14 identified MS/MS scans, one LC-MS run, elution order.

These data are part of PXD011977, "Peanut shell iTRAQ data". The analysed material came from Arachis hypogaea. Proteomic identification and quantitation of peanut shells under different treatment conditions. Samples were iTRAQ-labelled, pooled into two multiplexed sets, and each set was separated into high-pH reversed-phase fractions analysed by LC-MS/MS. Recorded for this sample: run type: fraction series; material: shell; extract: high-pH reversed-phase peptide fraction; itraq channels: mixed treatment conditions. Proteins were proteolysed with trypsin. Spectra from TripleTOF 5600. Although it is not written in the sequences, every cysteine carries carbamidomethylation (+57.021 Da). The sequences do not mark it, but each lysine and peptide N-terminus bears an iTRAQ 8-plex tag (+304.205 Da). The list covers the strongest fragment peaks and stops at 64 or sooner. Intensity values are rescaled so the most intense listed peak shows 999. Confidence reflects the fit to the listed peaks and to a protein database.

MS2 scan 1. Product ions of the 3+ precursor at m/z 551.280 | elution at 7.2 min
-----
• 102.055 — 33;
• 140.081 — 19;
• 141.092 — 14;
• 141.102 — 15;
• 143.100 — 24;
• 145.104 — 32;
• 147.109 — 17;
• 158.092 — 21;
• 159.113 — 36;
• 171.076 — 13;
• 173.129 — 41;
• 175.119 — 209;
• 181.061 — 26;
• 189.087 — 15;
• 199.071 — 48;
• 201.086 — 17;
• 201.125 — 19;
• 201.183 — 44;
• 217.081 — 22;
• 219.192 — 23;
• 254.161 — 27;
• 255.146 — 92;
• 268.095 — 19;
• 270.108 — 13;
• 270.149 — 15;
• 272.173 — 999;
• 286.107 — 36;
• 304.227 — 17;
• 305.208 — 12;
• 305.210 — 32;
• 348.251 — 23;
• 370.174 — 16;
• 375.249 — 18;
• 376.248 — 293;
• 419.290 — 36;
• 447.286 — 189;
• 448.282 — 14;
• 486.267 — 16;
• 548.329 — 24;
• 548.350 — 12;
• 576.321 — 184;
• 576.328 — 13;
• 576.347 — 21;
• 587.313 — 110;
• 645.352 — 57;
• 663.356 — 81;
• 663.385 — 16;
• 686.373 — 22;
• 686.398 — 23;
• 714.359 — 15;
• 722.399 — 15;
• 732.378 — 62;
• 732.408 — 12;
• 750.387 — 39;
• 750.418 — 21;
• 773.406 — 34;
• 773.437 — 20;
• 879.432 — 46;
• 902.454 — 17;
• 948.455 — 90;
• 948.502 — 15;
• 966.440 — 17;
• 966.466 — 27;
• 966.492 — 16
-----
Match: AAESSESVTVDPR, probability 0.99
Modifications: only the fixed ones
Bond coverage: 11 of 12
Ion assignments: y2 at 272.17; b1 at 376.25; y1 at 175.12; b2 at 447.29; y5 at 587.31; y2-NH3 at 255.15; b7-H2O at 948.46; b4 at 663.36; b5-H2O at 732.38; b4-H2O at 645.35; internal-ES-H2O at 199.07; b6 at 879.43; internal-VT-CO at 173.13; b5 at 750.39; a2 at 419.29; y7 at 773.41; immonium E at 102.06; intact tag at 305.21; b7 at 966.47; y2-H2O at 254.16; a3 at 548.33; a1 at 348.25; y6 at 686.37; internal-ES at 217.08; y1-NH3 at 158.09; internal-VT at 201.13; internal-AE at 201.09; y8 at 902.45; y4 at 486.27; y3-NH3 at 370.17; internal-ES-CO at 189.09; a5 at 722.40; b3 at 576.33

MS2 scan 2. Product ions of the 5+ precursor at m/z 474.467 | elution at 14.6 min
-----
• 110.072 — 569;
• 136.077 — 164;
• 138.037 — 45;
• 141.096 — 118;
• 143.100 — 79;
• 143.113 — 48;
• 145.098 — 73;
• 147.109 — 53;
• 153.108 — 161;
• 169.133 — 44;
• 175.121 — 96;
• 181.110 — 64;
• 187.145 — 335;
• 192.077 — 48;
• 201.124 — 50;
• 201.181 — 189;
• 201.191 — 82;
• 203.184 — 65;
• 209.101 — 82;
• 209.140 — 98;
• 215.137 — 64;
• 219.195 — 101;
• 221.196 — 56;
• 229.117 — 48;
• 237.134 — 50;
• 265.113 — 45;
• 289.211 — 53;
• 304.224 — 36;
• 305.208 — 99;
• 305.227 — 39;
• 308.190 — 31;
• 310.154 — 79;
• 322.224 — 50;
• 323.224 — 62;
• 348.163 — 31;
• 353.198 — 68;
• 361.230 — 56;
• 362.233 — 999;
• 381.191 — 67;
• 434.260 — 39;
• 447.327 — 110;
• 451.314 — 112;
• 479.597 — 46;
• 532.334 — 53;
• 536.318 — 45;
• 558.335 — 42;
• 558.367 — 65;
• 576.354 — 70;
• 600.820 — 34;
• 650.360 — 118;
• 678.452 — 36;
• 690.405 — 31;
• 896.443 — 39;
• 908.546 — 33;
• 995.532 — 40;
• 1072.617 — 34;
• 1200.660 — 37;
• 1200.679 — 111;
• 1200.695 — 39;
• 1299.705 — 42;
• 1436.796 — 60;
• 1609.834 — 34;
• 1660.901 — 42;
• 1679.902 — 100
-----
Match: GITIATAHVEYETAKR, probability 0.99
Modifications: only the fixed ones
Bond coverage: 10 of 15
Ion assignments: b1 at 362.23; immonium H at 110.07; internal-IT-CO at 187.15; immonium Y at 136.08; y8^2+ at 650.36; a2 at 447.33; y12 at 1679.90; internal-HV-CO at 209.14; y1 at 175.12; internal-AH at 209.10; b3 at 576.35; internal-IT at 215.14; y9 at 1436.80; internal-VE-CO at 201.12; internal-HV at 237.13; internal-VE at 229.12; y9^3+ at 479.60; y6^2+ at 536.32; y8 at 1299.71; y15-NH3^2+ at 995.53; y7 at 1200.66; y3 at 678.45; y7^2+ at 600.82; y5 at 908.55

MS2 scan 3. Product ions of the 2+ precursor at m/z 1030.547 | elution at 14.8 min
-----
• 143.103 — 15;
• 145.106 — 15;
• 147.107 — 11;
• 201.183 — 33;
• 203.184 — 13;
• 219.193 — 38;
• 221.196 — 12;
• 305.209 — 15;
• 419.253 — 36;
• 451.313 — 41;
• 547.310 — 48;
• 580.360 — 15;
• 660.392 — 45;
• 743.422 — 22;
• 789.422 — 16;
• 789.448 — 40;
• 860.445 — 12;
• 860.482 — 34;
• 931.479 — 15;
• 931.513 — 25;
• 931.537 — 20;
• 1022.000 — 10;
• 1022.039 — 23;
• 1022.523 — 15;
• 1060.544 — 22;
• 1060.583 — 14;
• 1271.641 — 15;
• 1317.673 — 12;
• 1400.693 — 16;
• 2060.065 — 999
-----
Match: NQIEAAEQEYEK, probability 0.99
Modifications: only the fixed ones
Bond coverage: 10 of 11
Ion assignments: p at 2060.07; b2 at 547.31; b3 at 660.39; y1 at 451.31; b4 at 789.45; b1 at 419.25; b5 at 860.48; b6 at 931.51; p-NH3^2+ at 1022.04; y3 at 743.42; b7 at 1060.54; y9 at 1400.69; y8 at 1271.64; y2 at 580.36; b9 at 1317.67

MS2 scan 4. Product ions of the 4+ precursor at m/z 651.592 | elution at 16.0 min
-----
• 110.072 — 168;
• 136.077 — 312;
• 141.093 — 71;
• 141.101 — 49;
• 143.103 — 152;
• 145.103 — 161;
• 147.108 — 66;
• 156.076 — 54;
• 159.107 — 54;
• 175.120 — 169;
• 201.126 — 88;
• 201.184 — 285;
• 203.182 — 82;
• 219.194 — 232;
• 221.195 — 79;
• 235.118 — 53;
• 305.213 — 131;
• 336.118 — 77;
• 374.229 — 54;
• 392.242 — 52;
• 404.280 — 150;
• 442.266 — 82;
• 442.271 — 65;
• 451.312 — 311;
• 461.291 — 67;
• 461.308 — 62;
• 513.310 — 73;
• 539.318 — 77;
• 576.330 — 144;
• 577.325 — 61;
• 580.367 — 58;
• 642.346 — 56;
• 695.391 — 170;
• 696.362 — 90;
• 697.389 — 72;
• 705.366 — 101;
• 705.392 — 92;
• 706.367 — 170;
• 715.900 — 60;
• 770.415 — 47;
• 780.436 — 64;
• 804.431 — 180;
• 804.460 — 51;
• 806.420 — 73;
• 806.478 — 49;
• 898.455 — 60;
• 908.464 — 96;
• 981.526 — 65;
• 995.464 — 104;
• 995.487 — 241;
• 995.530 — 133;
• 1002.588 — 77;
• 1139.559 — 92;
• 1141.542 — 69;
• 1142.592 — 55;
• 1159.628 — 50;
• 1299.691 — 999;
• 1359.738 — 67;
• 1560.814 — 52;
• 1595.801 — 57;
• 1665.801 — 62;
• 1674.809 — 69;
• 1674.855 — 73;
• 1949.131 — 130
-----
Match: HAESSLDEASNRPNYGLAVLR, probability 0.90
Modifications: only the fixed ones
Bond coverage: 8 of 20
Ion assignments: immonium Y at 136.08; y1 at 175.12; immonium H at 110.07; intact tag at 305.21; y9 at 1002.59; y15 at 1674.86; b2 at 513.31; y12 at 1359.74; b1 at 442.27; y13^2+ at 715.90; b3 at 642.35

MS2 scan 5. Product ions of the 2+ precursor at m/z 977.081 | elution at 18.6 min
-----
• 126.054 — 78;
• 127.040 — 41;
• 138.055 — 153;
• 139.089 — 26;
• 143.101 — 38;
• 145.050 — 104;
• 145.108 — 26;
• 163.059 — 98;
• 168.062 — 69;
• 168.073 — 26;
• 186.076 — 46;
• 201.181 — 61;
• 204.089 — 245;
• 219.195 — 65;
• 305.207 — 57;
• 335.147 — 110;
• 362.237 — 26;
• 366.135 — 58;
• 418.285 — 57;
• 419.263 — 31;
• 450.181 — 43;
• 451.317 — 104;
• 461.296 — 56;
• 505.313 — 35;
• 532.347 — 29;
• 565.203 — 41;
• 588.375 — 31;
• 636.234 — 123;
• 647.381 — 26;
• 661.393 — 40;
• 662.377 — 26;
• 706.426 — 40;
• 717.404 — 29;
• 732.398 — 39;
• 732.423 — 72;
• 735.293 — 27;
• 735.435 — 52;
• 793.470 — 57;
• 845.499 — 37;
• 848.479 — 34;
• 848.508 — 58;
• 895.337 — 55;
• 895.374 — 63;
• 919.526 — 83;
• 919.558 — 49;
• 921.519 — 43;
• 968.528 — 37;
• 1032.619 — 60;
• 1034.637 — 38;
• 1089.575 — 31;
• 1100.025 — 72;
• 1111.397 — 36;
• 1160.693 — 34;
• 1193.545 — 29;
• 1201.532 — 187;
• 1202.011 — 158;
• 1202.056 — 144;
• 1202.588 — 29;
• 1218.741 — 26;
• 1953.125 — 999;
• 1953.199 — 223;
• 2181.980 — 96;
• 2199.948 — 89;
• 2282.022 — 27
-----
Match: LSTEIAIQSPSAK, probability 0.90
Modifications: only the fixed ones
Bond coverage: 6 of 12
Ion assignments: y1 at 451.32; b6 at 919.53; b7 at 1032.62; b5 at 848.51; y5 at 793.47; y6 at 921.52; b8 at 1160.69; b3-H2O at 588.38; b4-H2O at 717.40; y9 at 1218.74

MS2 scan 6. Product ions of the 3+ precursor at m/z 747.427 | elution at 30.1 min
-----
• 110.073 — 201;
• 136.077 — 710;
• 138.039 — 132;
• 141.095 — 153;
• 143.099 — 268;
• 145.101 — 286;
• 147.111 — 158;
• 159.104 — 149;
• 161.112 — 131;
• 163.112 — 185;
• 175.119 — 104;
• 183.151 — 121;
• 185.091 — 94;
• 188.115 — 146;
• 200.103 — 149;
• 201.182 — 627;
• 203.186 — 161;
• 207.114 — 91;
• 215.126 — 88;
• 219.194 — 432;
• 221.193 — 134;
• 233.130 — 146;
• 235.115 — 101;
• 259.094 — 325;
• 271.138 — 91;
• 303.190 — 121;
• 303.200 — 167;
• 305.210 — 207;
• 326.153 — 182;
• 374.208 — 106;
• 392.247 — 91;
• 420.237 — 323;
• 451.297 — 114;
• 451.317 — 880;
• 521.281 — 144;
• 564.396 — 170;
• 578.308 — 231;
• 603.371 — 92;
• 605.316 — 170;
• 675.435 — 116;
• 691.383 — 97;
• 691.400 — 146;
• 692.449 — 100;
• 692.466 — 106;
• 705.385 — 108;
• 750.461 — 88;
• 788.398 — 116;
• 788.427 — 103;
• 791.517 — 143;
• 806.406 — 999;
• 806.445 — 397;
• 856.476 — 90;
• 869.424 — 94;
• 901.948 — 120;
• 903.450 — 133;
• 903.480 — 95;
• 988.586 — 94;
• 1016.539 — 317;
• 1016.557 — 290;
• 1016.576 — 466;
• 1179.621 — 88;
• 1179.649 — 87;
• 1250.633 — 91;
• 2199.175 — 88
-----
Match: SEGLDPLYAQAVQIK, probability 0.99
Modifications: only the fixed ones
Bond coverage: 13 of 14
Ion assignments: b5 at 806.41; y1 at 451.32; immonium Y at 136.08; b7 at 1016.56; b3 at 578.31; y2 at 564.40; b4 at 691.40; b2 at 521.28; y4 at 791.52; b5-H2O at 788.40; y3-NH3 at 675.44; y3 at 692.47; internal-PLY at 374.21; b6 at 903.48; b9 at 1250.63; b1 at 392.25; internal-AQA at 271.14; b8 at 1179.62

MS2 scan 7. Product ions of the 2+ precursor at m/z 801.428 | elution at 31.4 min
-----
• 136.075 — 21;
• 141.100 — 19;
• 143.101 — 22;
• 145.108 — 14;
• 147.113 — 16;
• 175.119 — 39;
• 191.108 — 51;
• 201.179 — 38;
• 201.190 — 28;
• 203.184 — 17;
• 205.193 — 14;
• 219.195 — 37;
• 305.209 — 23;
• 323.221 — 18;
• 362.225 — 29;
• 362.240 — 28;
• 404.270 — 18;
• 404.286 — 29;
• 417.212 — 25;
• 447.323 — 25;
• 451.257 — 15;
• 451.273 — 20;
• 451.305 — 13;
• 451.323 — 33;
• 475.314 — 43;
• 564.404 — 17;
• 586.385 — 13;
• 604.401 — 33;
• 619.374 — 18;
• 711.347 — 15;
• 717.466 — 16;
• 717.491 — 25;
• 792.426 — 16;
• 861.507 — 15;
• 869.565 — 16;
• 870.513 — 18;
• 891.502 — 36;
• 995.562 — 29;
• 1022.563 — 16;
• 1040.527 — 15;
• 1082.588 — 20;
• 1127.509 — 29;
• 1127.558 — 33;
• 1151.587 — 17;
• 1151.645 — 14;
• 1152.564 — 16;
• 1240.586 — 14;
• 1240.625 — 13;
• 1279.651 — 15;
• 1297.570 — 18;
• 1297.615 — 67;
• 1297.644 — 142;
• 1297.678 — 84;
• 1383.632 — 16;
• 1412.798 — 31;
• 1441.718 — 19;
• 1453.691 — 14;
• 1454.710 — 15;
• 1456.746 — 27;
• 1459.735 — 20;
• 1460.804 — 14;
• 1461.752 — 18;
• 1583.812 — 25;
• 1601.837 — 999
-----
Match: GLSSLEMEYIR, probability 0.90
Modifications: only the fixed ones
Bond coverage: 7 of 10
Ion assignments: b2 at 475.31; y1 at 175.12; b6 at 891.50; y9 at 1127.56; b1 at 362.24; a2 at 447.32; immonium Y at 136.08; y3 at 451.27; b8 at 1151.59; b7 at 1022.56; p-H2O^2+ at 792.43; y8 at 1040.53; y5 at 711.35; y10 at 1240.63

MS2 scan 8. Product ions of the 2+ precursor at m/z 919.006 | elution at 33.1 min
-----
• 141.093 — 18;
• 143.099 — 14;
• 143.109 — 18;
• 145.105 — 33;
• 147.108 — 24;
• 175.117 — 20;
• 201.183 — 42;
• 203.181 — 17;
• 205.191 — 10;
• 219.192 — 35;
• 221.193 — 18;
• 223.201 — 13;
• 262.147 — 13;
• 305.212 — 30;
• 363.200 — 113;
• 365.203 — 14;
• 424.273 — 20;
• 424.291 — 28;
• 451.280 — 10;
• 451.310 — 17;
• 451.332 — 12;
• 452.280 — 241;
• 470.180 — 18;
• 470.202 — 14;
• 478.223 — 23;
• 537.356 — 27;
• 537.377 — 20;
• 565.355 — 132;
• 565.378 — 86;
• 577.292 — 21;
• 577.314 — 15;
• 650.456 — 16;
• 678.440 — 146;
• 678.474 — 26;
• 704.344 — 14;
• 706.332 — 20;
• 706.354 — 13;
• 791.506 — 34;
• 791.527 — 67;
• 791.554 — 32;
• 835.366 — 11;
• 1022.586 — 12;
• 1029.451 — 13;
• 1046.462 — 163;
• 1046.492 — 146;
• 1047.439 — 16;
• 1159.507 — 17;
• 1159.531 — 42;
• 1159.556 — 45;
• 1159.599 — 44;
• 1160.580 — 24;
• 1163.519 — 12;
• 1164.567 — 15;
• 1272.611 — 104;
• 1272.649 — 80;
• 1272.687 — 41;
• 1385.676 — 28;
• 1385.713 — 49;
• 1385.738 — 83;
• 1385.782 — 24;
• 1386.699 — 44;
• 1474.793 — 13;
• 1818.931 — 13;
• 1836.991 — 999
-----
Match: FIILPNEEVDTSR, probability 0.99
Modifications: only the fixed ones
Bond coverage: 11 of 12
Ion assignments: p at 1836.99; b1 at 452.28; y9 at 1046.46; b3 at 678.44; b2 at 565.36; y3 at 363.20; y12 at 1385.74; y11 at 1272.65; b4 at 791.53; y10 at 1159.56; intact tag at 305.21; a1 at 424.29; y4 at 478.22; y5 at 577.29; y1 at 175.12; a2 at 537.38; y6 at 706.33; a3 at 650.46; y2 at 262.15; y9-NH3 at 1029.45; b10 at 1474.79; y7 at 835.37

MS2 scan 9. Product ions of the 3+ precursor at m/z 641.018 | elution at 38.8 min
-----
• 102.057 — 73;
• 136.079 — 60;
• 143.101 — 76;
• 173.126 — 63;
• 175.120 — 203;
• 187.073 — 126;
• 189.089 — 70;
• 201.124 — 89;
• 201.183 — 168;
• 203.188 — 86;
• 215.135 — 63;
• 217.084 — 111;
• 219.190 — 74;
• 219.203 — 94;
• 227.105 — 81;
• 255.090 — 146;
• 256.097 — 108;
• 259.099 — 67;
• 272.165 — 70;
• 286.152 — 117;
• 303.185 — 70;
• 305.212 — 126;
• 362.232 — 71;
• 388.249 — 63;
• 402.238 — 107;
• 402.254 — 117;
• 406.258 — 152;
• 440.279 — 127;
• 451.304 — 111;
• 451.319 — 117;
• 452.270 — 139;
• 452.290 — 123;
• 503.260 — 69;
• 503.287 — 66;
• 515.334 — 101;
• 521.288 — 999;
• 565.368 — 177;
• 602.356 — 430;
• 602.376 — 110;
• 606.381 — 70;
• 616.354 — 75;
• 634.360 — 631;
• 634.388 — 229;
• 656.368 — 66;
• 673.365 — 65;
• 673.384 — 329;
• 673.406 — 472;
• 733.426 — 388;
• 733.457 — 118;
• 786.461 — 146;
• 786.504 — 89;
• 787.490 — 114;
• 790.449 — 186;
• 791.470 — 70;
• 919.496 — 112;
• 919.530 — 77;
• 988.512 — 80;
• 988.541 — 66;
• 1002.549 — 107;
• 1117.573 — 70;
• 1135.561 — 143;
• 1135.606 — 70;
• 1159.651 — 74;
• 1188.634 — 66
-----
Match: TDLVGESEIASLVQR, probability 0.99
Modifications: only the fixed ones
Bond coverage: 12 of 14
Ion assignments: b2 at 521.29; b3 at 634.36; y6 at 673.41; y5 at 602.36; b4 at 733.43; y1 at 175.12; b5 at 790.45; b1 at 406.26; y7 at 786.46; b8 at 1135.56; intact tag at 305.21; y2-NH3 at 286.15; b6 at 919.50; y3 at 402.24; y9 at 1002.55; y4 at 515.33; internal-SL at 201.12; b7-H2O at 988.51; b3-H2O at 616.35; a3 at 606.38; b8-H2O at 1117.57; y11 at 1188.63; y6-NH3 at 656.37; internal-SL-CO at 173.13

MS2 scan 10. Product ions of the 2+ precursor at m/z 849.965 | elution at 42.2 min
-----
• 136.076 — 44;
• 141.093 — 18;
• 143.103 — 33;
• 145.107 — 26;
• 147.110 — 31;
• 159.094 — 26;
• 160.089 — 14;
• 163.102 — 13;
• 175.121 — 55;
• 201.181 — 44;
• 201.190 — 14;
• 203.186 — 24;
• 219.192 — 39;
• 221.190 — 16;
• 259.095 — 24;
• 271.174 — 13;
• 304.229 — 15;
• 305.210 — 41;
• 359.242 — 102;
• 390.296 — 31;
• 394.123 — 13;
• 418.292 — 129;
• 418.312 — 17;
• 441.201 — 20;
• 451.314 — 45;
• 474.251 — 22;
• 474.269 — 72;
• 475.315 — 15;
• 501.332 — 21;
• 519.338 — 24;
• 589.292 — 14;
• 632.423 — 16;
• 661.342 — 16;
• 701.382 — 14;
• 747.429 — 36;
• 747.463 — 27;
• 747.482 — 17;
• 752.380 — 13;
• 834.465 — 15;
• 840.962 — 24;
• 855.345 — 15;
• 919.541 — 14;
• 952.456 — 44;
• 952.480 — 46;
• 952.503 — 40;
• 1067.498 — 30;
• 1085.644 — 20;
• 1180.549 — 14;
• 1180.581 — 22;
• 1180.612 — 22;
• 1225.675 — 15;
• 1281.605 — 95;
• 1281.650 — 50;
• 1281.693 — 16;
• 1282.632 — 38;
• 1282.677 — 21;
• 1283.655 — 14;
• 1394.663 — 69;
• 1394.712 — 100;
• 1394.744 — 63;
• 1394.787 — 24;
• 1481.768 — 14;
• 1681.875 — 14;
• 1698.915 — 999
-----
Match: LTLDSLYDDALR, probability 0.99
Modifications: only the fixed ones
Bond coverage: 8 of 11
Ion assignments: b1 at 418.29; y3 at 359.24; y4 at 474.27; y1 at 175.12; y11 at 1281.65; y8 at 952.48; immonium Y at 136.08; a1 at 390.30; y9 at 1067.50; b4 at 747.46; b2 at 519.34; p-H2O^2+ at 840.96; y10 at 1180.58; b2-H2O at 501.33; b3 at 632.42; b8 at 1225.68; y5 at 589.29; y2-NH3 at 271.17

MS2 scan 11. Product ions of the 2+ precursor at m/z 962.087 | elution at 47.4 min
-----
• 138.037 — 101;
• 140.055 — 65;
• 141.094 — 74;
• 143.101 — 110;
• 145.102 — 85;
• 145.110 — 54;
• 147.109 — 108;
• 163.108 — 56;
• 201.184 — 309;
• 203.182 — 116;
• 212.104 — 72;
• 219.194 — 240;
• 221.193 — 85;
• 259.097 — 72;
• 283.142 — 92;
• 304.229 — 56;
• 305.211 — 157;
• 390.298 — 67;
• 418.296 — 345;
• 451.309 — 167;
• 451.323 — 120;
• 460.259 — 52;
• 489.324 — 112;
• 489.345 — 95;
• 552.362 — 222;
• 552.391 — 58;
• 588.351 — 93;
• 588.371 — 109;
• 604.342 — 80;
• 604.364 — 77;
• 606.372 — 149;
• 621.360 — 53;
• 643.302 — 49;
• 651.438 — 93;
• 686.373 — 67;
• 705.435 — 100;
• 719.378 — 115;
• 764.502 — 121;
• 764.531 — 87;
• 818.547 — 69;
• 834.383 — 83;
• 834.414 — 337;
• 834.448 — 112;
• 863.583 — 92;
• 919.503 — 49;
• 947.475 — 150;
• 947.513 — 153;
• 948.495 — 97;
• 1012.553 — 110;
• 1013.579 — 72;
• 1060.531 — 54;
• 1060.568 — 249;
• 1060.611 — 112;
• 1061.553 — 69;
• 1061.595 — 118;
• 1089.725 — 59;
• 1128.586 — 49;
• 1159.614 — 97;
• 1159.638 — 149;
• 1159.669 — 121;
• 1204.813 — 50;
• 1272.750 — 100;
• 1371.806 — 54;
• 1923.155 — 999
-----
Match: LADDDLLVLVTK, probability 0.99
Modifications: only the fixed ones
Bond coverage: 11 of 11
Ion assignments: p at 1923.16; b1 at 418.30; b5 at 834.41; b7 at 1060.57; y2 at 552.36; intact tag at 305.21; b6 at 947.51; b8 at 1159.64; y1 at 451.32; b4 at 719.38; b2 at 489.32; b9 at 1272.75; y3 at 651.44; y5 at 863.58; y4 at 764.53; b3 at 604.36; a1 at 390.30; b10 at 1371.81; a6 at 919.50

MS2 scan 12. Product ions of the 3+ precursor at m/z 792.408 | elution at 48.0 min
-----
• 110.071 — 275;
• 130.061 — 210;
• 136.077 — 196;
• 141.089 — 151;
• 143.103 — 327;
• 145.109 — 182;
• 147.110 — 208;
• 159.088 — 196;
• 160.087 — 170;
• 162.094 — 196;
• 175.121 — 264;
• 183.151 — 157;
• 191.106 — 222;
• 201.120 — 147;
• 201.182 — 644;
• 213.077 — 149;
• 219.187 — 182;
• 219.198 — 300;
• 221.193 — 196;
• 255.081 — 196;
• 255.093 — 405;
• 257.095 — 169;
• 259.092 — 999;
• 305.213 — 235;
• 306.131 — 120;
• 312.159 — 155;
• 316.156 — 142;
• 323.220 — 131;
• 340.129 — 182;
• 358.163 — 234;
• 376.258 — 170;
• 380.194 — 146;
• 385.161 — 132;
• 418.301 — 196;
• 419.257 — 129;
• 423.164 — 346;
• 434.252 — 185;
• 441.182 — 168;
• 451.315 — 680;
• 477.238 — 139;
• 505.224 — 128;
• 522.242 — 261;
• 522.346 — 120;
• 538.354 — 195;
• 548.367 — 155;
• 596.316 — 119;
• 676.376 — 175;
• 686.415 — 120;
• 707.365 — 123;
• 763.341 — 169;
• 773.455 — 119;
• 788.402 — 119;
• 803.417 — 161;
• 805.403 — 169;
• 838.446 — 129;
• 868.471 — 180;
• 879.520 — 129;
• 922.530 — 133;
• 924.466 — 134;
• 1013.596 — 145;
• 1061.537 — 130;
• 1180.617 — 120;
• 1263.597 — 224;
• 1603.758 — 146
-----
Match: EELENAASDVTNLFSK, probability 0.90
Modifications: only the fixed ones
Bond coverage: 7 of 15
Ion assignments: y1 at 451.32; intact tag at 305.21; b9 at 1263.60; y2 at 538.35; b1 at 434.25; b3 at 676.38; y6 at 1013.60; b7 at 1061.54

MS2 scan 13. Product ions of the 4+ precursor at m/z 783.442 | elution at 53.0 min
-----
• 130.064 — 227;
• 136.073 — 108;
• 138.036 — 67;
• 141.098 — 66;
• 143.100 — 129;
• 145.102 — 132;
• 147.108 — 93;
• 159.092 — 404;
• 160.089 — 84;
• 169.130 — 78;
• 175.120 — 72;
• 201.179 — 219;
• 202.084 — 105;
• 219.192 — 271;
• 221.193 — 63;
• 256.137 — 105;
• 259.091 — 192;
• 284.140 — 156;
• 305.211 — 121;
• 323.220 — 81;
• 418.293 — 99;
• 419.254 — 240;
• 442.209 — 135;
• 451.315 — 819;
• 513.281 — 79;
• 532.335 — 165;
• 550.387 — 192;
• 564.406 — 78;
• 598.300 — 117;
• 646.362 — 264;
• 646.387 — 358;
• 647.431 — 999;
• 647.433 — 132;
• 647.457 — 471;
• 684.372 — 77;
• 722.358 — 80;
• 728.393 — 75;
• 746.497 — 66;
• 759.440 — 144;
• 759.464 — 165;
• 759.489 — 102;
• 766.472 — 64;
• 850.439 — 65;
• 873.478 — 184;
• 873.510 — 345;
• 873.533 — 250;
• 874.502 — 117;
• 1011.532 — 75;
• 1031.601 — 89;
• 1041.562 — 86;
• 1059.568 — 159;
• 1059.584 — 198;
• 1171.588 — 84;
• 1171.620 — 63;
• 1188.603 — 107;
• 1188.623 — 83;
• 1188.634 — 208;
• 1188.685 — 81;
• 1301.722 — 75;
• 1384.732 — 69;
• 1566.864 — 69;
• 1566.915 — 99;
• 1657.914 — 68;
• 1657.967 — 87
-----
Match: NLNINWELTAPWTGVGISNVPVK, probability 0.99
Modifications: only the fixed ones
Bond coverage: 13 of 22
Ion assignments: y1 at 451.32; immonium W at 159.09; b3 at 646.39; b5 at 873.51; b1 at 419.25; b7 at 1188.63; b6 at 1059.58; y2 at 550.39; b2 at 532.34; b4 at 759.46; internal-PWTG at 442.21; y3 at 647.43; intact tag at 305.21; internal-PWTGVG at 598.30; y13 at 1657.97; b6-H2O at 1041.56; b8 at 1301.72; b9-H2O at 1384.73; y4 at 746.50; b7-NH3 at 1171.62

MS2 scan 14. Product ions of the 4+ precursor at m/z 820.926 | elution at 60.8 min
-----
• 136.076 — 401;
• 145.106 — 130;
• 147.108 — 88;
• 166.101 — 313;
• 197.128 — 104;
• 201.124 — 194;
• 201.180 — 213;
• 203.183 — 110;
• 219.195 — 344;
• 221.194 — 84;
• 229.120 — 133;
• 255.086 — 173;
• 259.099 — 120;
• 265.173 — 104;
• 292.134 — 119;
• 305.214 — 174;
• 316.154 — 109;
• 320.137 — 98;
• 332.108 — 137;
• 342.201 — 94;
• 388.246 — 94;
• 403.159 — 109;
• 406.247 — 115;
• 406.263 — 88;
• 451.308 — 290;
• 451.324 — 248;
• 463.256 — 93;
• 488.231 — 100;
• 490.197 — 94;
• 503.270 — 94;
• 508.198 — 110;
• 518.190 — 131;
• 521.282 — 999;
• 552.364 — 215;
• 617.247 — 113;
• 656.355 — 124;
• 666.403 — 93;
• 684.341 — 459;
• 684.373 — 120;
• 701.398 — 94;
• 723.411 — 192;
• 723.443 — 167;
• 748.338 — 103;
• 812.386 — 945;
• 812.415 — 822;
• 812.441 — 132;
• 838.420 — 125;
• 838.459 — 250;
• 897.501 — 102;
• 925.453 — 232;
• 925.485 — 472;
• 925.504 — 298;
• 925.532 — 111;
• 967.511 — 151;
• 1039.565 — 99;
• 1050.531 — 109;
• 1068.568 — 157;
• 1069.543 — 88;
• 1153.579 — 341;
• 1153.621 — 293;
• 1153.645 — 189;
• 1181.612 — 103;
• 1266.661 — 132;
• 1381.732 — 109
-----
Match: TDYQLIDISEDGFVSLLTENGNTK, probability 0.90
Modifications: only the fixed ones
Bond coverage: 10 of 23
Ion assignments: b2 at 521.28; b4 at 812.42; b5 at 925.49; b3 at 684.34; immonium Y at 136.08; b7 at 1153.62; y1 at 451.32; y2 at 552.36; intact tag at 305.21; y4 at 723.44; internal-SED at 332.11; a3 at 656.36; y7-NH3 at 1050.53; a5 at 897.50; internal-LID at 342.20; b2-H2O at 503.27; y3 at 666.40; b1 at 406.26